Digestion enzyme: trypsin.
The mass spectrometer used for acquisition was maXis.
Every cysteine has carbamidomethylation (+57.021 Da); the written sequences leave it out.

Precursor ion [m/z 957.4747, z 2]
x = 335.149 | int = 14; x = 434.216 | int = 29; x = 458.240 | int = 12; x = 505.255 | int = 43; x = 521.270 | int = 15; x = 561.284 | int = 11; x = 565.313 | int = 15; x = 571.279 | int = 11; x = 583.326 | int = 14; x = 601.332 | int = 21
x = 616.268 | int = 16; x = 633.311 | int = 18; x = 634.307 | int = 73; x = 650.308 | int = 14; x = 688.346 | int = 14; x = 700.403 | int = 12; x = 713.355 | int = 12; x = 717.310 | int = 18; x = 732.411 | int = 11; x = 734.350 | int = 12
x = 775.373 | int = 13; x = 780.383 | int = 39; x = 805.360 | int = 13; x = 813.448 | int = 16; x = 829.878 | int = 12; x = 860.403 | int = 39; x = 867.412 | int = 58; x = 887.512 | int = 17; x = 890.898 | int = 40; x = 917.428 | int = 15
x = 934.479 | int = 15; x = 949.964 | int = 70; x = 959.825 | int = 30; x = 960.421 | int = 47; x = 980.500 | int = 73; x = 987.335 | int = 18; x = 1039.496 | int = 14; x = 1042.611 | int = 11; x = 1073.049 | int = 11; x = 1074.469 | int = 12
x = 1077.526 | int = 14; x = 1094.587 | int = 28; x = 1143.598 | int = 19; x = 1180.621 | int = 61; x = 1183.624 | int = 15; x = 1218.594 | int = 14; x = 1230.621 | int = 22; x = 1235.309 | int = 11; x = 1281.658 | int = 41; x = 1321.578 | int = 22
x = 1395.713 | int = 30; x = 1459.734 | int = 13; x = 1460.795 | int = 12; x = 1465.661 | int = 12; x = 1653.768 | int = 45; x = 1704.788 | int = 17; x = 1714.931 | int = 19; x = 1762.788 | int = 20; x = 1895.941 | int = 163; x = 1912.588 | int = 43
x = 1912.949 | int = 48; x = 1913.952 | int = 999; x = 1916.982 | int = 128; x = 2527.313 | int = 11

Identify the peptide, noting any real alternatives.
* LGYNANTSILSFQAVCR, probable

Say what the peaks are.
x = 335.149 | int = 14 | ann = y(2); x = 434.216 | int = 29 | ann = y(3); x = 458.240 | int = 12 | ann = ?; x = 505.255 | int = 43 | ann = y(4); x = 521.270 | int = 15 | ann = ?; x = 561.284 | int = 11 | ann = ?; x = 565.313 | int = 15 | ann = ?; x = 571.279 | int = 11 | ann = ?; x = 583.326 | int = 14 | ann = ?; x = 601.332 | int = 21 | ann = ?
x = 616.268 | int = 16 | ann = b(6)-NH3; x = 633.311 | int = 18 | ann = b(6); x = 634.307 | int = 73 | ann = ?; x = 650.308 | int = 14 | ann = ?; x = 688.346 | int = 14 | ann = ?; x = 700.403 | int = 12 | ann = ?; x = 713.355 | int = 12 | ann = ?; x = 717.310 | int = 18 | ann = b(7)-NH3; x = 732.411 | int = 11 | ann = ?; x = 734.350 | int = 12 | ann = b(7)
x = 775.373 | int = 13 | ann = ?; x = 780.383 | int = 39 | ann = y(6); x = 805.360 | int = 13 | ann = ?; x = 813.448 | int = 16 | ann = ?; x = 829.878 | int = 12 | ann = ?; x = 860.403 | int = 39 | ann = ?; x = 867.412 | int = 58 | ann = y(7); x = 887.512 | int = 17 | ann = ?; x = 890.898 | int = 40 | ann = ?; x = 917.428 | int = 15 | ann = b(9)-NH3
x = 934.479 | int = 15 | ann = b(9); x = 949.964 | int = 70 | ann = ?; x = 959.825 | int = 30 | ann = ?; x = 960.421 | int = 47 | ann = ?; x = 980.500 | int = 73 | ann = y(8); x = 987.335 | int = 18 | ann = ?; x = 1039.496 | int = 14 | ann = ?; x = 1042.611 | int = 11 | ann = ?; x = 1073.049 | int = 11 | ann = ?; x = 1074.469 | int = 12 | ann = ?
x = 1077.526 | int = 14 | ann = ?; x = 1094.587 | int = 28 | ann = ?; x = 1143.598 | int = 19 | ann = ?; x = 1180.621 | int = 61 | ann = y(10); x = 1183.624 | int = 15 | ann = ?; x = 1218.594 | int = 14 | ann = ?; x = 1230.621 | int = 22 | ann = ?; x = 1235.309 | int = 11 | ann = ?; x = 1281.658 | int = 41 | ann = b(12); x = 1321.578 | int = 22 | ann = ?
x = 1395.713 | int = 30 | ann = y(12); x = 1459.734 | int = 13 | ann = ?; x = 1460.795 | int = 12 | ann = ?; x = 1465.661 | int = 12 | ann = ?; x = 1653.768 | int = 45 | ann = ?; x = 1704.788 | int = 17 | ann = ?; x = 1714.931 | int = 19 | ann = ?; x = 1762.788 | int = 20 | ann = ?; x = 1895.941 | int = 163 | ann = ?; x = 1912.588 | int = 43 | ann = ?
x = 1912.949 | int = 48 | ann = ?; x = 1913.952 | int = 999 | ann = prec; x = 1916.982 | int = 128 | ann = ?; x = 2527.313 | int = 11 | ann = ?

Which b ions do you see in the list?
b6, b7, b9 and b12.